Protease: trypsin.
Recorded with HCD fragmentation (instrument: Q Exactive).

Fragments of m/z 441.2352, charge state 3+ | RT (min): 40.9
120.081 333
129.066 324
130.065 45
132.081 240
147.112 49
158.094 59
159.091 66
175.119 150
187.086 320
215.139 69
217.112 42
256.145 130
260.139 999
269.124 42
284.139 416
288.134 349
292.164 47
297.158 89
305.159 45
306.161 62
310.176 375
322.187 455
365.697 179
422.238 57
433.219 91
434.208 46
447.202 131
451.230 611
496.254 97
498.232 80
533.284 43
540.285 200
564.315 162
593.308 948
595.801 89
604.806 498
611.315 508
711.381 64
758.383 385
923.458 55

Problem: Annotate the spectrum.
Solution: 120.081 -> immonium F; 158.094 -> y1-NH3; 175.119 -> y1; 215.139 -> a2; 217.112 -> y3-H2O++; 297.158 -> b5-H2O++; 305.159 -> y2-NH3; 306.161 -> b5++; 322.187 -> y2; 433.219 -> y3-H2O; 434.208 -> y3-NH3; 451.230 -> y3; 498.232 -> int ERPD; 540.285 -> y8++; 564.315 -> y4; 593.308 -> b5-H2O; 595.801 -> y9-H2O++; 604.806 -> y9++; 611.315 -> b5; 711.381 -> y5; 758.383 -> b6; 923.458 -> y7

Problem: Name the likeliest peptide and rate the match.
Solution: LERPDFIEFR (secure)